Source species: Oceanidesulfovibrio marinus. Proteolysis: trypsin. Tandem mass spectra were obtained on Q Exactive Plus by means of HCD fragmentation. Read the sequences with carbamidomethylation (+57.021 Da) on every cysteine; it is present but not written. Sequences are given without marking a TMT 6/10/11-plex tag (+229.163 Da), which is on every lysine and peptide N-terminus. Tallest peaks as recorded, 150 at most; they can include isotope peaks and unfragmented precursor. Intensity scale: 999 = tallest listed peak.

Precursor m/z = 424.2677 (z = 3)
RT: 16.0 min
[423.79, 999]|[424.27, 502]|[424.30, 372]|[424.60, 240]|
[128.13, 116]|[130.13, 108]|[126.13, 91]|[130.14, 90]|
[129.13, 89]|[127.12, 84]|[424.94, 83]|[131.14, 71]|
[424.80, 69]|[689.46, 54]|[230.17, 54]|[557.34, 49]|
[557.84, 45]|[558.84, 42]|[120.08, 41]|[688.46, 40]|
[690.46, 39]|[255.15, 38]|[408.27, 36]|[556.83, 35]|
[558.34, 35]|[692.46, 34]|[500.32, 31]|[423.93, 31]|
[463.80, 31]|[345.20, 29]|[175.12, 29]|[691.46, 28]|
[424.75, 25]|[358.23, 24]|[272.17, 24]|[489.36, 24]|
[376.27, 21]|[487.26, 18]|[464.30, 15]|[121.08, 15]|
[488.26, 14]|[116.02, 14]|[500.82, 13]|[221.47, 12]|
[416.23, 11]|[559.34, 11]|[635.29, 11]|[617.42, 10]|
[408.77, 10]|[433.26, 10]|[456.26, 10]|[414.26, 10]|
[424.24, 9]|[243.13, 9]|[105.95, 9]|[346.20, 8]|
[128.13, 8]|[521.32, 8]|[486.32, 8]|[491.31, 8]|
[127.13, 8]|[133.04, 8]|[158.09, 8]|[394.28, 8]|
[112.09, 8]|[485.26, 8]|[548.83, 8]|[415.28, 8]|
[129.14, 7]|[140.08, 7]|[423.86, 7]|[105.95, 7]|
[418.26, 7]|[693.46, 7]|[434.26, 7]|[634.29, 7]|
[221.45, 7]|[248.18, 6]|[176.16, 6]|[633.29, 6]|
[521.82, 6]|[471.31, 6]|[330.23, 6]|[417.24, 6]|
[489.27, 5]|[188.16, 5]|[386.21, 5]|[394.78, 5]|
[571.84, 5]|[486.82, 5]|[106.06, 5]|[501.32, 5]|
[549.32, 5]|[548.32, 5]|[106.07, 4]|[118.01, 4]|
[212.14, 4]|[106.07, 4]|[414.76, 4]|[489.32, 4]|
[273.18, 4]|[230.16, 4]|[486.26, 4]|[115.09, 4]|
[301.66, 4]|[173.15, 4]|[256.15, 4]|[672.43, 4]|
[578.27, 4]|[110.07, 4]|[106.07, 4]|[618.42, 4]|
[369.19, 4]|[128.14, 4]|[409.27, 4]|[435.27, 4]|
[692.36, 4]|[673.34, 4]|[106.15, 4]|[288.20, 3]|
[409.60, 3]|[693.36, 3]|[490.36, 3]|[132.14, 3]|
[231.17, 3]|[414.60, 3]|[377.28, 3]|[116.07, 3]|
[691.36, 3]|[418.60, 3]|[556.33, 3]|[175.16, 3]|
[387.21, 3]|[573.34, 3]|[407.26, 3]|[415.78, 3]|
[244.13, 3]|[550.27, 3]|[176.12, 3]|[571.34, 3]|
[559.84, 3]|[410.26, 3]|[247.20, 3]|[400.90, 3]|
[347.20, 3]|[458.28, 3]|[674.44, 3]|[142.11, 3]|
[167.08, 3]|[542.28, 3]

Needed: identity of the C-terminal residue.
Arginine [R].

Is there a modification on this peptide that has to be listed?
No.

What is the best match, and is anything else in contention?
DLKPSPR (95%)

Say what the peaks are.
112.09 → immonium R-NH3
126.13 → reporter
127.12 → reporter
127.13 → reporter
128.13 → reporter
128.13 → reporter
128.14 → reporter
129.13 → reporter
129.14 → reporter
130.13 → reporter
130.14 → reporter
131.14 → reporter
132.14 → reporter 13C
158.09 → y1-NH3
175.12 → y1
176.12 → y1 13C
230.17 → tag ion
231.17 → tag ion 13C
255.15 → y2-NH3
256.15 → y2-NH3 13C
272.17 → y2
273.18 → y2 13C
345.20 → b1
346.20 → b1 13C
347.20 → b1 13C2
407.26 → y5^2
408.27 → b3^2
408.77 → b3^2 13C
418.26 → precursor-H2O^3
418.60 → precursor-H2O^3 13C
424.27 → precursor^3
424.60 → precursor^3 13C
424.94 → precursor^3 13C2
456.26 → y4
458.28 → b2
463.80 → y6^2
464.30 → y6^2 13C
491.31 → b5-H2O^2
500.32 → b5^2
500.82 → b5^2 13C
501.32 → b5^2 13C2

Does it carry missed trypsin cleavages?
Zero.

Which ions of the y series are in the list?
y1, y2, y4, y5 and y6.